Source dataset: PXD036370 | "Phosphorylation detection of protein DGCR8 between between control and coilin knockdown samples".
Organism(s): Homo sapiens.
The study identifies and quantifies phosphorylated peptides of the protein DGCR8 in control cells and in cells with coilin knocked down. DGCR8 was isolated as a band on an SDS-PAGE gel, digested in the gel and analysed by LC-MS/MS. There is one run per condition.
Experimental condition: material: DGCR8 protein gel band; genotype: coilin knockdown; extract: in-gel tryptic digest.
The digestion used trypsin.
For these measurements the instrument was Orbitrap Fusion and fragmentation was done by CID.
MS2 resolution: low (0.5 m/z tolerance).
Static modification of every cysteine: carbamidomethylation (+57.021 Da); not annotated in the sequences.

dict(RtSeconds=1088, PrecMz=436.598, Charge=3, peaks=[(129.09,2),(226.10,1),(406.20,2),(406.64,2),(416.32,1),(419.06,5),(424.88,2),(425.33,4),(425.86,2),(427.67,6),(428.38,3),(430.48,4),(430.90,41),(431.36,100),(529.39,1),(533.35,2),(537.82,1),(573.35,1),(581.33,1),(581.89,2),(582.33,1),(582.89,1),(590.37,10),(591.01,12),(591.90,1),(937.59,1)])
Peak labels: {"937.59": "y8", "590.37": "y10²⁺", "430.90": "prec-H2O³⁺"}
Proposed peptide: KNKPNLH(ox)ILSK [65%]; else KNKP(ox)NLHILSK [5%]
Measured neutral mass: 1306.772 Da